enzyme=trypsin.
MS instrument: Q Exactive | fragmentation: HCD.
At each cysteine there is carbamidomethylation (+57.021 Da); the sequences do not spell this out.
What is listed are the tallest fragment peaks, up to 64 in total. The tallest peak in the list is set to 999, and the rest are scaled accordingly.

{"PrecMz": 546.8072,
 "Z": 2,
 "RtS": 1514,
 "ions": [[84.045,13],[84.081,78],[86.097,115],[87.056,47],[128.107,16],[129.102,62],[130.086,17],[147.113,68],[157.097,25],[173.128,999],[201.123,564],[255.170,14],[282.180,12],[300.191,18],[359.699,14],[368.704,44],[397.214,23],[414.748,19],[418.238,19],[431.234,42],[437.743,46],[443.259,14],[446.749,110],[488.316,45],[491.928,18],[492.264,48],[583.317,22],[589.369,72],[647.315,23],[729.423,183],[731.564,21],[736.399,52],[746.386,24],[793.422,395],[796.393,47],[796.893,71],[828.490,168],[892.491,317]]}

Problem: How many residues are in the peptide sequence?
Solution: 9 residues in total.

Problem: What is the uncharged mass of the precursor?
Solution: 1091.600 Da. Working: subtract the proton mass 1.00728 from the m/z, then multiply by 2.

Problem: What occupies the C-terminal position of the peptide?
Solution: K = lysine.

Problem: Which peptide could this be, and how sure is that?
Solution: SIVGM[+15.9949]TK[+114.0429]VK [secure]

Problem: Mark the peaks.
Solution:
a2: 173.128
b2: 201.123
y6: 793.422
y7: 892.491
y6-CH4SO: 729.423
y7-CH4SO: 828.490
immonium L/I: 86.097
y7++: 446.749
immonium K-NH3: 84.081
y4: 589.369
y1: 147.113
y1-H2O: 129.102
y5: 736.399
y7-H2O++: 437.743
y3: 488.316
y5++: 368.704
int. VG: 157.097
y6++: 397.214
y7-CH4SO++: 414.748
b3: 300.191
y1-NH3: 130.086
y5-H2O++: 359.699
int. TK[+114.0429]V: 443.259
b3-H2O: 282.180

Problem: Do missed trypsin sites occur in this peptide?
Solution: None were missed.